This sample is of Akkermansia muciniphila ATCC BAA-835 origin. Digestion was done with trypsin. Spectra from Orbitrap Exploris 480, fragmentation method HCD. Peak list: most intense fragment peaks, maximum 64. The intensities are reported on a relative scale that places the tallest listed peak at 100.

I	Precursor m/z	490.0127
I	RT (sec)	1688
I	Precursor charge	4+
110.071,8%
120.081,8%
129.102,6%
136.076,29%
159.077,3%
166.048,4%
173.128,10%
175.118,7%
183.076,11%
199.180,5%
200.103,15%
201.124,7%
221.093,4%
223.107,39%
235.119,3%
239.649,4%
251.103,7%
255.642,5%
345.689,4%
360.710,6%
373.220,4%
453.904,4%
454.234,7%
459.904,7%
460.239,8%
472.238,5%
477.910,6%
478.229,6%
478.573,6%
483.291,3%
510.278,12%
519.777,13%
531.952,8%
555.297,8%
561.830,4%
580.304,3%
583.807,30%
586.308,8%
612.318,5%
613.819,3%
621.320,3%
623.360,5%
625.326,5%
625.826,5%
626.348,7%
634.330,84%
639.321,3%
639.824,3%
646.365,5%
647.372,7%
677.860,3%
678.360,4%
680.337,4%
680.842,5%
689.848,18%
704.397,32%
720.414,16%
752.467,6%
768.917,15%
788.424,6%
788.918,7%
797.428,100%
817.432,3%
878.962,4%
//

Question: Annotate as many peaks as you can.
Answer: 110.071 imm H; 120.081 imm F; 136.076 imm Y; 173.128 a2; 175.118 y1; 201.124 b2; 221.093 internal YG; 223.107 internal SY-CO; 251.103 internal SY; 255.642 y4(2+); 360.710 y6(2+); 373.220 y3; 510.278 y4; 531.952 y14(3+); 561.830 y9(2+); 586.308 y15(3+); 623.360 y5; 626.348 y10(2+); 704.397 y12(2+); 720.414 y6; 768.917 y13(2+); 788.424 y14-H2O(2+); 788.918 y14-NH3(2+); 797.428 y14(2+); 878.962 y15(2+)

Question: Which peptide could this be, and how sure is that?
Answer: ISYGEGVERVFPLHTPR
Conf.: 99%
Close rivals: none close